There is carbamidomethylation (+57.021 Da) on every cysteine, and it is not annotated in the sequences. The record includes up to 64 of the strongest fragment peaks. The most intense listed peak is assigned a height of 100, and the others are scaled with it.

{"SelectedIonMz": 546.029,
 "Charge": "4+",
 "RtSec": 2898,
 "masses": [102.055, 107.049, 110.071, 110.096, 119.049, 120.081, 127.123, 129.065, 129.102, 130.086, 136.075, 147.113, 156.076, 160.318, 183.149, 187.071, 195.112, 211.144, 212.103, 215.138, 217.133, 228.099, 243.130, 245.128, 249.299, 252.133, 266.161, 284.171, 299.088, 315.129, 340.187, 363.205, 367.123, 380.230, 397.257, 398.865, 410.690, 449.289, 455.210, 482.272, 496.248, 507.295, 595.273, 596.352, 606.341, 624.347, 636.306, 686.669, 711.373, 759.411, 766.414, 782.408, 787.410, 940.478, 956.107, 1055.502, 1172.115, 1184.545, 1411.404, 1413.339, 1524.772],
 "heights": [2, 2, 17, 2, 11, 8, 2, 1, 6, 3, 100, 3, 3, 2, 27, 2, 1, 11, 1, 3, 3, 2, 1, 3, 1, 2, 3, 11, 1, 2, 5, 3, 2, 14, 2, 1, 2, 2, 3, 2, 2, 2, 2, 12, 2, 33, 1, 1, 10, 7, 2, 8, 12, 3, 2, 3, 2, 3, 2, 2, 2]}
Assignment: (+26)-KGPAPFYPLEDGTAGEQLHK - probable
Modifications: an acetaldehyde adduct on the N-terminus
Calculated monoisotopic mass: 2180.0902 Da
Cleavages seen: 11 of 19
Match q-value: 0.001
Peak labels:
| m/z | ion |
|---|---|
| 136.08 | immonium Y |
| 624.35 | b6+ |
| 183.15 | int. PL-CO |
| 110.07 | immonium H |
| 380.23 | b4+ |
| 787.41 | b7+ |
| 596.35 | a6+ |
| 211.14 | int. PL |
| 284.17 | y2+ |
| 711.37 | y6+ |
| 782.41 | y7+ |
| 120.08 | immonium F |
| 759.41 | a7+ |
| 129.10 | y1-H2O+ |
| 340.19 | int. PLE |
| 215.14 | int. LE-CO |
| 266.16 | y2-H2O+ |
| 940.48 | y9+ |
| 1055.50 | y10+ |
| 130.09 | y1-NH3+ |
| 455.21 | int. PLED |
| 217.13 | int. PF-CO |
| 147.11 | y1+ |
| 245.13 | int. PF |
| 363.21 | b4-NH3+ |
| 1184.55 | y11+ |
| 397.26 | y3+ |
| 102.06 | immonium E |
| 187.07 | int. GE |
| 315.13 | int. GEQ |
| 606.34 | b6-H2O+ |
| 127.12 | a1+ |
| 243.13 | int. LE |
| 129.07 | int. AG |
| 195.11 | b2-NH3+ |

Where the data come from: Proteins were cut into peptides with trypsin. How were the spectra acquired? On Q Exactive, using HCD.